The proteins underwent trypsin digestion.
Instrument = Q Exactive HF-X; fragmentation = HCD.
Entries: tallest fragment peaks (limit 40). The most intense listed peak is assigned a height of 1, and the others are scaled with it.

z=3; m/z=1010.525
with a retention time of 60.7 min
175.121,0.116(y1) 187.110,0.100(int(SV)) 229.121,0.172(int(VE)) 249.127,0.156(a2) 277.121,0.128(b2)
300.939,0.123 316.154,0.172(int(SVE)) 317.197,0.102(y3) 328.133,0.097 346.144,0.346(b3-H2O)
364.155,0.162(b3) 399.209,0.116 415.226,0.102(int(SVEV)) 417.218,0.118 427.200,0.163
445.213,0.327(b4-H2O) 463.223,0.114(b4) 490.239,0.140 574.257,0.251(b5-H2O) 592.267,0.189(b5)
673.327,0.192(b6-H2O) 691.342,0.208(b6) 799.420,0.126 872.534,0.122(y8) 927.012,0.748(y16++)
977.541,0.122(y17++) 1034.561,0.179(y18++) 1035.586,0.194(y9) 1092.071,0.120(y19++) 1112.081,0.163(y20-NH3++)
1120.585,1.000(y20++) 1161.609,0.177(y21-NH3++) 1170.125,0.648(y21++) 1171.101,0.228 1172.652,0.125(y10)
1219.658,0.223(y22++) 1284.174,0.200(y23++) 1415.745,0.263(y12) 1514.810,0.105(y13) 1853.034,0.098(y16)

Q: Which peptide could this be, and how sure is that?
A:
- EFSVEVVGDNTPQLVNEHYLSEIIAAR: 0.99

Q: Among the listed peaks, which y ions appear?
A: y1, y3, y8, y9, y10, y12, y13, y16, y17, y18, y19, y20, y21, y22 and y23.

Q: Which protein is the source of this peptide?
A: Cell division protein FtsA (ftsA, A0AB35FZ09, Leuconostoc gelidum), residues 272 to 298; the same sequence is also encoded elsewhere (other genes: 1).